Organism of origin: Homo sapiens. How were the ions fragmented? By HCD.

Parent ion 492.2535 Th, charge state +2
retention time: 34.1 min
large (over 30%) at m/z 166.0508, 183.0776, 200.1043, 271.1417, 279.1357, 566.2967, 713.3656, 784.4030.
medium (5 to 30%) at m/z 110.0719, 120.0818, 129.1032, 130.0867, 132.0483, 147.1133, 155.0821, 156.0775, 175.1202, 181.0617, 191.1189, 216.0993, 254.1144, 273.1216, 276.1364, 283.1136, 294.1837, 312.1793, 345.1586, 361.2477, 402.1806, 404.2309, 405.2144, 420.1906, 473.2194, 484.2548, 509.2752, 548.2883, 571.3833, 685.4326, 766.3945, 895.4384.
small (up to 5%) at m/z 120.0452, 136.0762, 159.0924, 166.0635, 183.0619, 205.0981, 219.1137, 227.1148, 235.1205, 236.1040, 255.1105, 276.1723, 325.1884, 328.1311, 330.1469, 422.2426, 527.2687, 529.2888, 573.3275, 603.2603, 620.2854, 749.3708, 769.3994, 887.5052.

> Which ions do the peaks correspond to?
ion	m/z
y1	147.11
y2	294.18
y3	422.24
y4	509.28
y5	566.30
y6	713.37
y7	784.40
b2	200.10
b3	271.14
y1-18	129.10
y1-17	130.09
y2-18	276.17
y3-18	404.23
y3-17	405.21
y5-18	548.29
y7-18	766.39
y8-17	895.44
b2-17	183.08
b3-17	254.11
internal AF-28	191.12
internal FG	205.10
internal SQ	216.10
internal AF	219.11
internal GSQ-18	255.11
internal GSQ	273.12
internal QF	276.14
internal FGSQ	420.19
F immonium	120.08

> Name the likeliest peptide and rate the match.
AQAFGSQFK (prob. 99%)

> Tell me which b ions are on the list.
b2 and b3.

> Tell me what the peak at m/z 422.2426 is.
That's y3 at m/z 422.2426, in other words the last 3 residues (QFK), charge 1+.

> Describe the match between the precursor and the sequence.
theoretical_mz=492.2509; error=+5.3 ppm.

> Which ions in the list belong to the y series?
y1, y2, y3, y4, y5, y6 and y7.